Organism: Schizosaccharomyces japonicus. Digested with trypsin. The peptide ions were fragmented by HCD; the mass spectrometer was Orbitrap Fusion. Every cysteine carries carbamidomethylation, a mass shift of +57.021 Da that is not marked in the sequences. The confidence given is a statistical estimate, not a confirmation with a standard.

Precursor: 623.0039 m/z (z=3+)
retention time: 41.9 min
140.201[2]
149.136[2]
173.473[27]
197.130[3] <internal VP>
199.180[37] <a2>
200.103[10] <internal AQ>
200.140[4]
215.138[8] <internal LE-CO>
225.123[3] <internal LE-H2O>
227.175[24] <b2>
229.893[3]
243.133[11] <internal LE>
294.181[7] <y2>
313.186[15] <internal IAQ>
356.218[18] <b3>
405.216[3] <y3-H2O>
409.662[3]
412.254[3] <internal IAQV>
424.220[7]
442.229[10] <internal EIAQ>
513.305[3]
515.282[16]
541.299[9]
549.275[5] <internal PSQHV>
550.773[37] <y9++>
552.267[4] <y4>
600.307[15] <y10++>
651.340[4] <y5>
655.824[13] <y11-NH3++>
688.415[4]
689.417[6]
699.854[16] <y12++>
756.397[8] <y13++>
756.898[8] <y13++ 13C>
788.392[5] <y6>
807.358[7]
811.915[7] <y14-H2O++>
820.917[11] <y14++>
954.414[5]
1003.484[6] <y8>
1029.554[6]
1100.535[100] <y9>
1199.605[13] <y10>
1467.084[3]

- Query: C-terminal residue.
  Lysine, written K.

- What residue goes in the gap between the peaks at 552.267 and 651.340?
  The gap equals 99.073 and corresponds to valine (V), which has a residue mass of 99.068.

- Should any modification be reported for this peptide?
  No modification to report.

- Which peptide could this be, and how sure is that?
  LLEIAQVPSQHVEEFK [0.99]

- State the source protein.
  UTP--glucose-1-phosphate uridylyltransferase (fyu1, B6JXG2), residues 299 to 314.

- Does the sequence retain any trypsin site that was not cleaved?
  There are none.

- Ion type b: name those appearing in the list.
  b2 and b3.